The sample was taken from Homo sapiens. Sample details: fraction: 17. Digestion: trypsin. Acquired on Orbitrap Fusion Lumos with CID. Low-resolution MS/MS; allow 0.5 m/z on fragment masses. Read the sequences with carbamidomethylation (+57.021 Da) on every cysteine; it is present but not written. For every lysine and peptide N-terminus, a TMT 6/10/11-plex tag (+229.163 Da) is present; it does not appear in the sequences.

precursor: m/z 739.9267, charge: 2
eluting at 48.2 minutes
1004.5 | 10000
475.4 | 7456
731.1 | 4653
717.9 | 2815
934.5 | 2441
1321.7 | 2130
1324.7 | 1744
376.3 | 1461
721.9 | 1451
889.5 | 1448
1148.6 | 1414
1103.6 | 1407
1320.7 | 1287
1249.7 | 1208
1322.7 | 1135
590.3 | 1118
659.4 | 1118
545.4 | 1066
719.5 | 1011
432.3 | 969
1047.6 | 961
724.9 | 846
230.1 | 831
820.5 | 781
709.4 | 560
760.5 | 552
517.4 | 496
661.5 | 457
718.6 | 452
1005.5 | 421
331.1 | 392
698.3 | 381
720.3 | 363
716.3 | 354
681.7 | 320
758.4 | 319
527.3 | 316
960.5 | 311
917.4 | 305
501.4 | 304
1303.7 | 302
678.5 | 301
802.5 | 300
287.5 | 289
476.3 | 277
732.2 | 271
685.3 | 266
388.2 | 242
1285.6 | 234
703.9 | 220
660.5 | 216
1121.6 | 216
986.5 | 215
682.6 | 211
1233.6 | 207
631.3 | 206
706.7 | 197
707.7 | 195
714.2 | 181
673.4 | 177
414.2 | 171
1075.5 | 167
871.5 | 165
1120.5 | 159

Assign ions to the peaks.
y1 = 376.3, y2 = 475.4, y3 = 590.3, y4 = 719.5, y5 = 820.5, y6 = 934.5, y7 = 1047.6, y8 = 1148.6, b1 = 331.1, b2 = 432.3, b3 = 545.4, b4 = 659.4, b5 = 760.5, b6 = 889.5, b7 = 1004.5, b8 = 1103.6, y5-H2O = 802.5, y6-NH3 = 917.4, b2-H2O = 414.2, b3-H2O = 527.3, b6-H2O = 871.5, b7-H2O = 986.5, a3 = 517.4, precursor-H2O++ = 731.1, y2 13C = 476.3, b4 13C = 660.5, y4 13C = 720.3, b7 13C = 1005.5

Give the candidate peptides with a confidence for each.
{"TTINTEDVK": 0.99}

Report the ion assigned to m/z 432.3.
The annotation at m/z 432.3 is b2, which stands for the first 2 residues (TT), charge 1+.

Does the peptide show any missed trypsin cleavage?
No missed sites.

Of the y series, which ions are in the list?
y1, y2, y3, y4, y5, y6, y7 and y8.